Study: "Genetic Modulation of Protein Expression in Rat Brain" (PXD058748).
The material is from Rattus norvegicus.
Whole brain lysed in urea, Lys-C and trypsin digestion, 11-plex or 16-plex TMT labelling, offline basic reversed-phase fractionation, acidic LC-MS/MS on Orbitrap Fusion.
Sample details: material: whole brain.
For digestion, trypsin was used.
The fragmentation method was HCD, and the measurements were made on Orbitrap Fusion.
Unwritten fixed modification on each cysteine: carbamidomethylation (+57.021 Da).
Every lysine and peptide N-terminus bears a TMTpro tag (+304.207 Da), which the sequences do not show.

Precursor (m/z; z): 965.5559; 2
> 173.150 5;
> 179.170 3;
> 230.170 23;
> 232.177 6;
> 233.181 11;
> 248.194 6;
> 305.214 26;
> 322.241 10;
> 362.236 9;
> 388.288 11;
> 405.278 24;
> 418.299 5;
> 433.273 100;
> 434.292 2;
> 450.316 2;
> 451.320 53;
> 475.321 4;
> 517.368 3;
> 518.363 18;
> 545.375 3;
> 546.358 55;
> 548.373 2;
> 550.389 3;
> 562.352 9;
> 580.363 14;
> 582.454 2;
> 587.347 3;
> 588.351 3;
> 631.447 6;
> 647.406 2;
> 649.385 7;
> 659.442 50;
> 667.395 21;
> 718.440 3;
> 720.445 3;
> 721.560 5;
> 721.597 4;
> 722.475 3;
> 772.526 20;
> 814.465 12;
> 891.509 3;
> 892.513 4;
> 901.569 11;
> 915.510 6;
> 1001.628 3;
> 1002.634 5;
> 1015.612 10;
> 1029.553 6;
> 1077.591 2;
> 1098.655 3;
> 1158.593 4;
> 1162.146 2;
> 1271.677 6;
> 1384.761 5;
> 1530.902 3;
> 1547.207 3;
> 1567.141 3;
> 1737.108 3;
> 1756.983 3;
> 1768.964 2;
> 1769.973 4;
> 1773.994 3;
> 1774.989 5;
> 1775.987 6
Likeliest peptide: QILLENTFSEK (prob. 90%)
Share of listed intensity explained: 71%
Bonds covered: 10 of 10
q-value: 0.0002
Precursor neutral mass: 1929.097 Da
Stretches of unproven order: none
Fragment annotation:
b1	433.273
b2	546.358
y1	451.320
b3	659.442
cleaved tag	305.214
a1	405.278
y3	667.395
b4	772.526
a2	518.363
y2	580.363
y4	814.465
b5	901.569
b6	1015.612
y2-H2O	562.352
y3-H2O	649.385
y8	1271.677
a3	631.447
y6	1029.553
y5	915.510
y9	1384.761
y7	1158.593
b7-H2O	1098.655
y1-NH3	434.292